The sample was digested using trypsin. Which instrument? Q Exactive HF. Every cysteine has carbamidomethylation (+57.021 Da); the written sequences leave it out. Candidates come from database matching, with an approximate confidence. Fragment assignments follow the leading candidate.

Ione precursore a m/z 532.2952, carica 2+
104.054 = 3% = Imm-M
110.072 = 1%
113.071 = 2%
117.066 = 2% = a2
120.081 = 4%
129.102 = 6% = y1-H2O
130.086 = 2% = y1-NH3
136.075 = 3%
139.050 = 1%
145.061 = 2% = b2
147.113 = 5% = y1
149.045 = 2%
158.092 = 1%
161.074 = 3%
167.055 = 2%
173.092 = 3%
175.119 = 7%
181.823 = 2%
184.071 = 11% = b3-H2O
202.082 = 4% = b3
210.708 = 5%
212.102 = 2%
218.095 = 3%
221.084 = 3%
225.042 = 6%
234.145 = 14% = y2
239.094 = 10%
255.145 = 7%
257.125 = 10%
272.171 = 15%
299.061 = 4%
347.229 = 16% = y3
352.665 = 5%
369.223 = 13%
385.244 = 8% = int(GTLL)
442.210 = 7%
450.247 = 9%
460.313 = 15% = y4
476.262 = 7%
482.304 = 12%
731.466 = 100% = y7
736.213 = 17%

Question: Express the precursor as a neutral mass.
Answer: The expression (m/z − 1.00728) × 2 evaluates to 1062.576 Da.

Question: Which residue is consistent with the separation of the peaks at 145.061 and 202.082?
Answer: Observed 57.021, residue mass 57.021, matched to glycine (G).

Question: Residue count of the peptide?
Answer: The peptide has 11 residues.

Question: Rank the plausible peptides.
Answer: GSGMGTLLISK (confident, 99%)

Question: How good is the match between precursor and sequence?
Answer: Calc. m/z 532.2944, error +1.4 ppm.

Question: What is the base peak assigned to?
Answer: The peak at m/z 731.466 is y7: the last 7 residues (GTLLISK), charge 1+.

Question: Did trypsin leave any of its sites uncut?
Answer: There are none.

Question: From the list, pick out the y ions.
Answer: y1, y2, y3, y4 and y7.